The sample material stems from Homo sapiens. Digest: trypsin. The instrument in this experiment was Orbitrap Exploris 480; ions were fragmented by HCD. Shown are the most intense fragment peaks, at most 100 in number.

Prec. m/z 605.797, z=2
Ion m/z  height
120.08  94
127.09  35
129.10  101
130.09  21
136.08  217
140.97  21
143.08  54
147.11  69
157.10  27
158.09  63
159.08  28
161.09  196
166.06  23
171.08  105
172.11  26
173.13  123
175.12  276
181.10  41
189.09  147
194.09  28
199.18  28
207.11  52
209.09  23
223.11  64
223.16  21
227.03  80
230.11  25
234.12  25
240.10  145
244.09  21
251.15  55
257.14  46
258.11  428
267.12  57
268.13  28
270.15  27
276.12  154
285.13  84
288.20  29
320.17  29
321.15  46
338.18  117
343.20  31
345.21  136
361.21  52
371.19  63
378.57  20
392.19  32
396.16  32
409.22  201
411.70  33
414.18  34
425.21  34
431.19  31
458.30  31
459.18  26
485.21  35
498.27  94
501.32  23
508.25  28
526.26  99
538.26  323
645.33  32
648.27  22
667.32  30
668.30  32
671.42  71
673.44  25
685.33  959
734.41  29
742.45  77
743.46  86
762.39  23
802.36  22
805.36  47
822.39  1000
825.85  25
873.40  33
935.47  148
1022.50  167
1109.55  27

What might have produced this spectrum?
- TSSIHFEAYR, probability 99%

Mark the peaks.
822.39 is y6; 685.33 is y5; 258.11 is b3-H2O; 538.26 is y4; 175.12 is y1; 136.08 is imm. Y; 409.22 is y3; 161.09 is a2; 1022.50 is y8; 276.12 is b3; 935.47 is y7; 189.09 is b2; 338.18 is y2; 171.08 is b2-H2O; 526.26 is b5; 498.27 is a5; 120.08 is imm. F; 285.13 is int. HF; 158.09 is y1-NH3; 371.19 is b4-H2O; 251.15 is int. IH; 805.36 is y6-NH3; 321.15 is y2-NH3; 257.14 is int. HF-CO; 414.18 is int. HFE; 425.21 is int. SSIH; 411.70 is y6++; 873.40 is b8; 396.16 is int. HFE-H2O; 668.30 is y5-NH3; 392.19 is y3-NH3; 667.32 is y5-H2O; 320.17 is y2-H2O; 508.25 is b5-H2O; 1109.55 is y9; 223.16 is int. IH-CO

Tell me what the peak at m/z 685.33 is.
m/z 685.33 is labelled y5, which refers to the last 5 residues (FEAYR), charge 1+.